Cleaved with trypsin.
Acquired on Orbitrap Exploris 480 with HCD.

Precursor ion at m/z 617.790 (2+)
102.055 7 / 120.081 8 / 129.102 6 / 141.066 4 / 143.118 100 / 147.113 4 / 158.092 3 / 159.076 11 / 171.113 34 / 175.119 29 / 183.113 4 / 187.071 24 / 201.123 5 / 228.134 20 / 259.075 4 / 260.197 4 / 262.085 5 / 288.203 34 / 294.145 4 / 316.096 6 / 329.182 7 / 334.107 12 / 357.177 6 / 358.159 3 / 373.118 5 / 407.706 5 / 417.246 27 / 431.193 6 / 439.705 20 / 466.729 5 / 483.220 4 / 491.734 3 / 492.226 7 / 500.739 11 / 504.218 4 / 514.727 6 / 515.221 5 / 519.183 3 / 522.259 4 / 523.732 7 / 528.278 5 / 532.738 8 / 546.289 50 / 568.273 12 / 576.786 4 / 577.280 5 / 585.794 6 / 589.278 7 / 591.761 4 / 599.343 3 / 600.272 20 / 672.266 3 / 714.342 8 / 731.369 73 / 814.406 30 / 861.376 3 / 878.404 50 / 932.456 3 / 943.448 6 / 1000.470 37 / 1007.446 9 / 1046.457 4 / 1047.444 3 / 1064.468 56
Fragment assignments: 175.119 = y1, 288.203 = y2, 417.246 = y3, 546.289 = y4, 731.369 = y6, 878.404 = y7, 439.705 = y7++, 1007.446 = y8, 1064.468 = y9, 532.738 = y9++, 589.278 = y10++, 171.113 = b2, 228.134 = b3, 357.177 = b4, 158.092 = y1-NH3, 528.278 = y4-H2O, 714.342 = y6-NH3, 814.406 = y7-CH4SO, 861.376 = y7-NH3, 407.706 = y7-CH4SO++, 431.193 = y7-NH3++, 943.448 = y8-CH4SO, 1000.470 = y9-CH4SO, 1046.457 = y9-H2O, 1047.444 = y9-NH3, 500.739 = y9-CH4SO++, 523.732 = y9-H2O++, 672.266 = b7-NH3, 143.118 = a2, 329.182 = a4, 585.794 = precursor-CH4SO++, 159.076 = internal GE-CO, 187.071 = internal GE, 262.085 = internal M(ox)N, 316.096 = internal GEM(ox)-H2O, 334.107 = internal GEM(ox), 102.055 = Imm-E
Peptide: GLGEM(ox)NAEELR
Probability: 0.99
Close rivals: nothing close
Mods: oxidation on M5
Elemental formula: C49H83N15O20S
Calculated mass: 1233.5660 Da
Share of listed intensity explained: 83%
Precursor neutral mass: 1233.565 Da